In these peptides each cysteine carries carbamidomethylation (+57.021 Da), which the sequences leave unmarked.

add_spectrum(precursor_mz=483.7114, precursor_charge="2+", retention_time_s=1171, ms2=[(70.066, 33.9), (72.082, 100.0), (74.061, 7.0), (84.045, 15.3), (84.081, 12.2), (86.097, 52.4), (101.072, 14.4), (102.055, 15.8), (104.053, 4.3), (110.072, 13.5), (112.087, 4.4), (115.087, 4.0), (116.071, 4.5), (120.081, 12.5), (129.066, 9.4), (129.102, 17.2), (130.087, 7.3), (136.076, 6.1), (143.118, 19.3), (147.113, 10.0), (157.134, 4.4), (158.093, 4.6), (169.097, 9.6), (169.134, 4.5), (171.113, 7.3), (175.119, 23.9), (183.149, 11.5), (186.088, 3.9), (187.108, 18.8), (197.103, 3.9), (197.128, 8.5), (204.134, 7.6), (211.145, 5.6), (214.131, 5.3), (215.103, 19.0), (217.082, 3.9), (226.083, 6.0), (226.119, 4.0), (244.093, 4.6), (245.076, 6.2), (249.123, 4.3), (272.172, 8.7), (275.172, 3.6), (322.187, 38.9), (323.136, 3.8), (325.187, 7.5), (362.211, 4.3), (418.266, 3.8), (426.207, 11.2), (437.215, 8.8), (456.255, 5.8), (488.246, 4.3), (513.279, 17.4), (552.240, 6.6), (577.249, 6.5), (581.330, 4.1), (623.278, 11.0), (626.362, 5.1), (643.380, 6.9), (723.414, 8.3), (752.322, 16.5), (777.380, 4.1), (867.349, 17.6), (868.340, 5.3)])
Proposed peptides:
1. VDEADDFR [firm, 99%]
Formula: C40H59N11O17; Calculated mass: 965.4090 Da; Precursor error: -0.8 ppm; Intensity explained: 42%; Species: Myxococcus xanthus; Measured neutral mass: 965.408 Da
Marked peaks: 175.119 -> y1, 322.187 -> y2, 437.215 -> y3, 552.240 -> y4, 623.278 -> y5, 752.322 -> y6, 867.349 -> y7, 215.103 -> b2, 158.093 -> y1-NH3, 187.108 -> a2, 72.082 -> Imm-V, 84.045 -> Imm-E-H2O, 102.055 -> Imm-E, 112.087 -> Imm-R-NH3, 120.081 -> Imm-F

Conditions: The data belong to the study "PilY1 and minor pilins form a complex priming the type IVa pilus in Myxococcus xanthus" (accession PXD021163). In terms of species, the sample is from Myxococcus xanthus DK 1622. Sample details: strain: DK1622 derivative. The proteins underwent trypsin digestion. Instrument | Q Exactive.